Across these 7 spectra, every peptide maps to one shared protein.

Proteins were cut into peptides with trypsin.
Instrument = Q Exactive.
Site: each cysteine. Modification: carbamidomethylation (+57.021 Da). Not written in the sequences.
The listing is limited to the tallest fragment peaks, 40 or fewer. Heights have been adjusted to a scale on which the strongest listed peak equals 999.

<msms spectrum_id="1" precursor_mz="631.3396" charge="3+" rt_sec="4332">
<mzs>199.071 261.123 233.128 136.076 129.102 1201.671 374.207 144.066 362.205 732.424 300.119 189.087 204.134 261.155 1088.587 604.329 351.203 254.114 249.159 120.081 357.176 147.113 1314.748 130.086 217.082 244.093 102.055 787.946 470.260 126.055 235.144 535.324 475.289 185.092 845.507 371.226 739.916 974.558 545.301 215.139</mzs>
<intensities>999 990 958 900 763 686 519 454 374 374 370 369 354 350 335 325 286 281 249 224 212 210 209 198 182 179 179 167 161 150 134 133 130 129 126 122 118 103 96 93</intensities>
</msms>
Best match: DTTPYLLNEIKEITGGK
Certainty: 99%
Fragment annotation: 199.071 b_2-H2O+, 261.123 PY internal, 233.128 PY-CO internal, 136.076 immonium Y, 129.102 y_1-H2O+, 1201.671 y_11+, 374.207 PYL internal, 362.205 y_4+, 732.424 y_7+, 300.119 b_3-H2O+, 189.087 a_2+, 204.134 y_2+, 261.155 y_3+, 1088.587 y_10+, 604.329 y_6+, 357.176 LNE internal, 147.113 y_1+, 1314.748 y_12+, 130.086 y_1-NH3+, 217.082 b_2+, 244.093 NE internal, 102.055 immonium E, 787.946 y_14++, 470.260 LLNE internal, 475.289 y_5+, 845.507 y_8+, 371.226 EIK internal, 974.558 y_9+, 215.139 IT internal

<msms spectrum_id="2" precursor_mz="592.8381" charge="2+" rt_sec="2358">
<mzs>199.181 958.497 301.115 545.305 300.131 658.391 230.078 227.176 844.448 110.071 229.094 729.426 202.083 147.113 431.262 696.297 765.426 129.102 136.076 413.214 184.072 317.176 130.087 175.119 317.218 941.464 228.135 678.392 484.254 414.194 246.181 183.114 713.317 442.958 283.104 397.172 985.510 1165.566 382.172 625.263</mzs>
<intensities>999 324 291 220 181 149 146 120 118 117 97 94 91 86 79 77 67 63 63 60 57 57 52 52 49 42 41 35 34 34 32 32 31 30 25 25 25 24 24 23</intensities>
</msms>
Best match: LINDAINNAVK
Certainty: 99%
Fragment annotation: 199.181 a_2+, 958.497 y_9+, 301.115 NDA internal, 545.305 y_5+, 300.131 NNA internal, 658.391 y_6+, 230.078 ND internal, 227.176 b_2+, 844.448 y_8+, 229.094 NN internal, 729.426 y_7+, 202.083 ND-CO internal, 147.113 y_1+, 431.262 y_4+, 129.102 y_1-H2O+, 413.214 AINN internal, 130.087 y_1-NH3+, 317.218 y_3+, 941.464 y_9-NH3+, 228.135 IN internal, 246.181 y_2+

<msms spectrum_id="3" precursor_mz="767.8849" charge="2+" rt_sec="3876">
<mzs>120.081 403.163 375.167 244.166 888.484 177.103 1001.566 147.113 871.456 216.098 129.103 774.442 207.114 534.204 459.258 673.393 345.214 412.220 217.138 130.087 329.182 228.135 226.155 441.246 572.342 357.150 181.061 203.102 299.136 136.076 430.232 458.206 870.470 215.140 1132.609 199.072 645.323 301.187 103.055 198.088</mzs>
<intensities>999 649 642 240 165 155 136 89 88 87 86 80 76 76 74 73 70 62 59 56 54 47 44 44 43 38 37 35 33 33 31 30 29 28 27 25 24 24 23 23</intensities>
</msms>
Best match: [Gln->pyro-Glu]-QSGFMLNTTLNTPK
Certainty: 99%
Fragment annotation: 120.081 immonium F, 403.163 b_4+, 375.167 a_4+, 244.166 y_2+, 888.484 y_8+, 1001.566 y_9+, 147.113 y_1+, 871.456 y_8-NH3+, 216.098 NT internal, 129.103 y_1-H2O+, 774.442 y_7+, 534.204 b_5+, 459.258 y_4+, 673.393 y_6+, 345.214 y_3+, 130.087 y_1-NH3+, 329.182 LNT internal, 228.135 LN internal, 226.155 y_2-H2O+, 441.246 y_4-H2O+, 572.342 y_5+, 181.061 b_2-H2O+, 203.102 TT internal, 430.232 LNTT internal, 870.470 y_8-H2O+, 215.140 TL internal, 1132.609 y_10+, 199.072 b_2+, 198.088 NT-H2O internal

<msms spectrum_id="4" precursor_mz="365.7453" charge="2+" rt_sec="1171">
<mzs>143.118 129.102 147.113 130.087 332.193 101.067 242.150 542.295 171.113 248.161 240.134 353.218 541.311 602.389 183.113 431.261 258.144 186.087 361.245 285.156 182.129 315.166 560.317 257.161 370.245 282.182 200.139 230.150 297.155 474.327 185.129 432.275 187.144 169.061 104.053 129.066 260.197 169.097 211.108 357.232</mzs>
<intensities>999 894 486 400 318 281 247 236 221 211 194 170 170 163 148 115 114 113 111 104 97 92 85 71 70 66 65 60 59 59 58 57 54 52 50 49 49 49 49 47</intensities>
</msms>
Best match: KGLAITK
Certainty: 99%
Fragment annotation: 129.102 y_1-H2O+, 147.113 y_1+, 130.087 y_1-NH3+, 242.150 GLA internal, 248.161 y_2+, 353.218 b_4-NH3+, 602.389 y_6+, 361.245 y_3+, 370.245 b_4+, 282.182 b_3-NH3+, 230.150 y_2-H2O+, 169.097 b_2-NH3+, 357.232 prec-NH3++

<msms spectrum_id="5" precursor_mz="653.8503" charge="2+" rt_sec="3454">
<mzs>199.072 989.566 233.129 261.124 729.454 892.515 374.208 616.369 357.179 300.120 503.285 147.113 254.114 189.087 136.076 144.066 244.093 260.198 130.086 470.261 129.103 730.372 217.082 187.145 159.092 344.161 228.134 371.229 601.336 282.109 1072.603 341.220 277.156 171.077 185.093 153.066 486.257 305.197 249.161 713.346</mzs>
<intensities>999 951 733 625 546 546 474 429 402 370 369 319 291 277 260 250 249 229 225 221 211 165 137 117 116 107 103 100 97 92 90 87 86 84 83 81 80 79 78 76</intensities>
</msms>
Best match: DTTPYLLNEIK
Certainty: 99%
Fragment annotation: 199.072 b_2-H2O+, 989.566 y_8+, 233.129 PY-CO internal, 261.124 PY internal, 729.454 y_6+, 892.515 y_7+, 374.208 PYL internal, 616.369 y_5+, 357.179 LNE internal, 300.120 b_3-H2O+, 503.285 y_4+, 147.113 y_1+, 189.087 a_2+, 136.076 immonium Y, 244.093 NE internal, 260.198 y_2+, 130.086 y_1-NH3+, 470.261 LLNE internal, 129.103 y_1-H2O+, 217.082 b_2+, 228.134 LN internal, 371.229 y_3-H2O+, 601.336 PYLLN internal, 1072.603 y_9-H2O+, 341.220 LLN internal, 277.156 YL internal, 486.257 y_4-NH3+, 249.161 YL-CO internal

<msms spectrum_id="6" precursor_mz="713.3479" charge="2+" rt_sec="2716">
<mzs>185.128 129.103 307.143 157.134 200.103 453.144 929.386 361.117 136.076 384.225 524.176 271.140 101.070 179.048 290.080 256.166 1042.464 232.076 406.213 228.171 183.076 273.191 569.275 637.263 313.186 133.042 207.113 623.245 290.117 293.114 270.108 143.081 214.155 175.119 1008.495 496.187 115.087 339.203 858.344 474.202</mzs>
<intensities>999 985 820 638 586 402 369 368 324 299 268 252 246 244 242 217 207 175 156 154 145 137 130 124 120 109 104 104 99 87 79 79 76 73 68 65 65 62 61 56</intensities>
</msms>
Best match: LAAQIACEYVKC
Certainty: 99%
Fragment annotation: 185.128 b_2+, 307.143 y_2+, 157.134 a_2+, 200.103 AQ internal, 453.144 CEY internal, 929.386 y_7+, 361.117 ACE internal, 136.076 immonium Y, 384.225 b_4+, 271.140 AAQ internal, 101.070 immonium Q, 179.048 y_1+, 290.080 CE internal, 256.166 b_3+, 1042.464 y_8+, 232.076 AC internal, 406.213 y_3+, 228.171 a_3+, 569.275 y_4+, 313.186 AQI internal, 133.042 immonium C(cam), 290.117 y_2-NH3+, 293.114 EY internal, 143.081 AA internal, 115.087 AA-CO internal, 858.344 y_6+, 474.202 IACE internal

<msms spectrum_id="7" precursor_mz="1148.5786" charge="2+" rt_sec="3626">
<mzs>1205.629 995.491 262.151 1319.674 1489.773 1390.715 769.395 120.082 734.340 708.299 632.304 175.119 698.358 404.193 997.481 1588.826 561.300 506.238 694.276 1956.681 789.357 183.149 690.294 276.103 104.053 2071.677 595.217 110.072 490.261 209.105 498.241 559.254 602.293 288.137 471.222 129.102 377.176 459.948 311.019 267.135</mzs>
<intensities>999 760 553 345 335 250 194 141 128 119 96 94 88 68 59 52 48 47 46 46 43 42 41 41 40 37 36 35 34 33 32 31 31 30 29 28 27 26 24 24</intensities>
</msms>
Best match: LDFGSGMVVANPIPEAHAIDSR
Certainty: 99%
Fragment annotation: 1205.629 y_11+, 995.491 y_9+, 262.151 y_2+, 1319.674 y_12+, 1489.773 y_14+, 1390.715 y_13+, 769.395 y_7+, 120.082 immonium F, 708.299 b_7+, 175.119 y_1+, 698.358 y_6+, 1588.826 y_15+, 561.300 y_5+, 506.238 PEAHA internal, 789.357 b_8-H2O+, 690.294 b_7-H2O+, 276.103 SGM internal, 104.053 immonium M, 110.072 immonium H, 490.261 y_4+, 209.105 AH internal, 559.254 b_6-H2O+, 288.137 GMV internal, 377.176 y_3+

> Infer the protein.
Pseudouridine-5'-phosphate glycosidase (yeiN, A0A0B7GQT0, Treponema phagedenis).

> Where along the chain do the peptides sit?
KGLAITK (84-90), QSGFMLNTTLNTPK (197-210), LDFGSGMVVANPIPEAHAIDSR (222-243), LINDAINNAVK (244-254), DTTPYLLNEIK (265-275), DTTPYLLNEIKEITGGK (265-281), LAAQIACEYVKC (296-307).

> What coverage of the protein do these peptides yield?
They cover 83 of 307 residues (27%).